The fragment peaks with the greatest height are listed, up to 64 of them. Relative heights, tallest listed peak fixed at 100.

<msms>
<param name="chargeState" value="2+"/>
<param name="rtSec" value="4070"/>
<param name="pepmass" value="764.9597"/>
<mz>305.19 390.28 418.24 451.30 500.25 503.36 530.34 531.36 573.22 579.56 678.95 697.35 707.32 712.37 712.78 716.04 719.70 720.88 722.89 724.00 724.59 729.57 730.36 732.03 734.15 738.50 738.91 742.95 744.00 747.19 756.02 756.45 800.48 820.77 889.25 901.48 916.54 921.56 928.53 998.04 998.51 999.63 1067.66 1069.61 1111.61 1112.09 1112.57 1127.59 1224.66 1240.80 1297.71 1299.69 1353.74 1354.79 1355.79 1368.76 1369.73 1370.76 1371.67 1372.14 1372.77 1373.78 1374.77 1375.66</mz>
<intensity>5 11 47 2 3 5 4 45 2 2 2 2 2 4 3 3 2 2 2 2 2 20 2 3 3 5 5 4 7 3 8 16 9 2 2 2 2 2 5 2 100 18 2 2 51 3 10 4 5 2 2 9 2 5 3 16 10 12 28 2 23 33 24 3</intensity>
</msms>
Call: [TMTpro]-LLPTAQAQLNR
Estimated confidence: confident
Mods: a TMTpro tag on the N-terminus
Monoisotopic mass: 1527.9058 Da
Precursor error: -0.6 ppm
Matched intensity: 55%
Fragment matches: 390.28 is a1, 418.24 is b1, 451.30 is y8 2+, 503.36 is a2, 530.34 is y4, 531.36 is b2, 712.37 is y6-NH3, 729.57 is b4, 756.02 is prec-H2O 2+, 800.48 is b5 or y7, 928.53 is b6, 998.51 is y9, 999.63 is b7, 1111.61 is y10, 1127.59 is b8, 1240.80 is b9, 1354.79 is b10, 1355.79 is b10 isotope

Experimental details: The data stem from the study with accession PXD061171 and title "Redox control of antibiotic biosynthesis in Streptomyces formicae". Derived from Streptomyces formicae. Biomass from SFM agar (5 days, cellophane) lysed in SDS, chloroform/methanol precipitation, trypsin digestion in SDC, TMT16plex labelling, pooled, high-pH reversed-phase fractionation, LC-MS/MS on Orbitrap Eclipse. Experimental condition: material: whole-cell biomass; medium: SFM agar; time: 5 days growth. Proteins were cut into peptides with trypsin. Instrument = Orbitrap Eclipse; fragmentation = CID. Fragment masses are of low resolution, good to about 0.5 m/z.